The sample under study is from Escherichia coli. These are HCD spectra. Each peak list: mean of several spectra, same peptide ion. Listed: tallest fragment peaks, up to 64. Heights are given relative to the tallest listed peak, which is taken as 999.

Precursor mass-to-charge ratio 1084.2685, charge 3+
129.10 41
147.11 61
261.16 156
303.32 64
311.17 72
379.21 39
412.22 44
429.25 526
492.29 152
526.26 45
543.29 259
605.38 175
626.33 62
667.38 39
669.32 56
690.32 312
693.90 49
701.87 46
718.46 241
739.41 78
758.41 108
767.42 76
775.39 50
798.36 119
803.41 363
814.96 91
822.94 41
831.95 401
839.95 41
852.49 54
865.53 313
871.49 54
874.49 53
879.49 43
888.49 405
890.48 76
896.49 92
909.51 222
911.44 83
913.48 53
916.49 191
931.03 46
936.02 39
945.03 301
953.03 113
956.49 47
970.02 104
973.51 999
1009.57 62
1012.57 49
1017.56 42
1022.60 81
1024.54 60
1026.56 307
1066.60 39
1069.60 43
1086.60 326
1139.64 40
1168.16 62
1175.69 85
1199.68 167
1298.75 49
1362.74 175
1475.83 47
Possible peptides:
1) IAHGIIIFPGGVGTAEELLYLLGILM(ox)NPANK - 99%
Modifications: oxidation on M26; Formula: C151H244N36O41S; Monoisotopic mass: 3249.7835 Da; Intensity explained: 84%; Bonds covered: 21 of 30
Assigned peaks: 147.11 is y1; 261.16 is y2; 429.25 is y4; 543.29 is y5; 690.32 is y6; 803.41 is y7; 916.49 is y8; 973.51 is y9; 1086.60 is y10; 1199.68 is y11; 1362.74 is y12; 1475.83 is y13; 379.21 is b4; 492.29 is b5; 605.38 is b6; 718.46 is b7; 865.53 is b8; 1175.69 is b12; 667.38 is b14 2+; 767.42 is b16 2+; 831.95 is b17 2+; 888.49 is b18 2+; 945.03 is b19 2+; 1026.56 is b20 2+; 1139.64 is b22 2+; 1168.16 is b23 2+; 129.10 is y1-H2O; 412.22 is y4-NH3; 526.26 is y5-NH3; 626.33 is y6-CH4SO; 739.41 is y7-CH4SO; 852.49 is y8-CH4SO; 909.51 is y9-CH4SO; 956.49 is y9-NH3; 1022.60 is y10-CH4SO; 1298.75 is y12-CH4SO; 693.90 is b15-H2O 2+; 758.41 is b16-H2O 2+; 822.94 is b17-H2O 2+; 879.49 is b18-H2O 2+; 936.02 is b19-H2O 2+; 1017.56 is b20-H2O 2+; 311.17 is internal PGGV